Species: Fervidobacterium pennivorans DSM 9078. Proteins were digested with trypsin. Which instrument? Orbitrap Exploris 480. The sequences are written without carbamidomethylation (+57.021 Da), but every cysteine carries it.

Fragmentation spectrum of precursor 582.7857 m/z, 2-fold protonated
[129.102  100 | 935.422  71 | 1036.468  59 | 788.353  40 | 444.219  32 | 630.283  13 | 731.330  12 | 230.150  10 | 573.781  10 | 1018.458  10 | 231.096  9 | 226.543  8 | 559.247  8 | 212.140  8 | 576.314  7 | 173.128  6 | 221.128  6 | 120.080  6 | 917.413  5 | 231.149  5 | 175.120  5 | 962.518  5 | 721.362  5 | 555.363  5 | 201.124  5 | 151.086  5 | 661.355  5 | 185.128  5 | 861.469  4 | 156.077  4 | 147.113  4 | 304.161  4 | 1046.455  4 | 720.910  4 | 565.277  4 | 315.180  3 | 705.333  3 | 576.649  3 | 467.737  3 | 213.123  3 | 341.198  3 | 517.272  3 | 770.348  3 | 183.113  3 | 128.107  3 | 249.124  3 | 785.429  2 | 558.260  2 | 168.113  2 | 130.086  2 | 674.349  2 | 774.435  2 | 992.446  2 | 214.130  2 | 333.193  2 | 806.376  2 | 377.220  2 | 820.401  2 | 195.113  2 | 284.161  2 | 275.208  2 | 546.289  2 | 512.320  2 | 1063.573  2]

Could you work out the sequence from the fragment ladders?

For the precursor at m/z 582.7857 in charge state 2+, the neutral mass is 1163.557 Da.

From a start of water plus a proton (19.018), the y ions read from the C-terminal end:
y2 231.096: +212.078 = perhaps D + P (order unknown)
y4 444.219: +213.123 = perhaps G + R, or N + V (order unknown)
y5 559.247: +115.028 = D
y6 630.283: +71.036 = A
y7 731.330: +101.047 = T
y8 788.353: +57.023 = G
y9 935.422: +147.069 = F
y10 1036.468: +101.046 = T
From the last y ion to the intact peptide (MH+): 128.10 = K

b series read N-terminus first; origin at a proton (1.007):
b2 230.150: +229.143 = perhaps K + T (order unknown)
b3 377.220: +147.070 = F

What the steps support is KTFGTAD<gap 213.123><gap 212.078>; they leave the rest open.

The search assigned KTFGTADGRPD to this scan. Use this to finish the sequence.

- GR: calculated 213.123, observed 213.123
- PD: calculated 212.080, observed 212.078
Its calculated mass is 1163.557 Da, and the precursor gives 1163.557.

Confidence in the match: very strong, 99%
Peak assignments: 231.096 y2 | 444.219 y4 | 559.247 y5 | 630.283 y6 | 731.330 y7 | 788.353 y8 | 935.422 y9 | 1036.468 y10 | 230.150 b2 | 377.220 b3 | 467.737 b9²⁺ | 770.348 y8-H2O | 917.413 y9-H2O | 1018.458 y10-H2O | 212.140 b2-H2O | 213.123 b2-NH3 | 517.272 b5-H2O | 573.781 p-H2O²⁺ | 214.130 int. GR | 221.128 int. TF-CO | 249.124 int. TF | 120.080 immonium F